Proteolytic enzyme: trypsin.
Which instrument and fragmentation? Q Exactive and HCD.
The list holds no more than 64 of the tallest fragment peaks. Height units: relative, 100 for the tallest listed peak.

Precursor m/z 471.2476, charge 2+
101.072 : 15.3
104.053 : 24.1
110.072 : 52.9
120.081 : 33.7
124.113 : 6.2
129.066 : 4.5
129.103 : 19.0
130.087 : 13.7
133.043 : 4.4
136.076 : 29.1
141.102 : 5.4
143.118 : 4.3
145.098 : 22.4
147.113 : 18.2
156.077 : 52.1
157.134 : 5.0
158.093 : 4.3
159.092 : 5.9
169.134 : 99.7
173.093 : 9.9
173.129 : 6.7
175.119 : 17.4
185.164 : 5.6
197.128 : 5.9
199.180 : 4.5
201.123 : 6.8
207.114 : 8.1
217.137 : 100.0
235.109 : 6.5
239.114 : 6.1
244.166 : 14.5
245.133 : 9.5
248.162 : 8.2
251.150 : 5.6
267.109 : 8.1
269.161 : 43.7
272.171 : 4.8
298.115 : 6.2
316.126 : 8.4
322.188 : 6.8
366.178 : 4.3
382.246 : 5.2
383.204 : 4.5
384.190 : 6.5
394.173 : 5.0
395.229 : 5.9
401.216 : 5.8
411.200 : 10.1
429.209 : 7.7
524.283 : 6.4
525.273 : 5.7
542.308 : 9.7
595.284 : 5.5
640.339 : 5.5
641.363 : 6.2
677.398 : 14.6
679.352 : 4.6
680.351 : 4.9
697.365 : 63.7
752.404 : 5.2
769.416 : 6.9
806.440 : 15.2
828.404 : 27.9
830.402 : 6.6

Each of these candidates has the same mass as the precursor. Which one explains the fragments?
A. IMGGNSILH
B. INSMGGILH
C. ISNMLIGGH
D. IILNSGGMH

A, sequence IMGGNSILH. Matched b and y ions per candidate: 7 for A, 4 for B, 4 for C and 2 for D.

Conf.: 99%
Annotation:
217.137: a2
697.365: y7
110.072: imm H
156.077: y1
269.161: y2
828.404: y8
104.053: imm M
245.133: b2
316.126: int(GGNS)
201.123: int(SI)
173.129: int(SI-CO)
251.150: y2-H2O
640.339: y6
382.246: y3
679.352: y7-H2O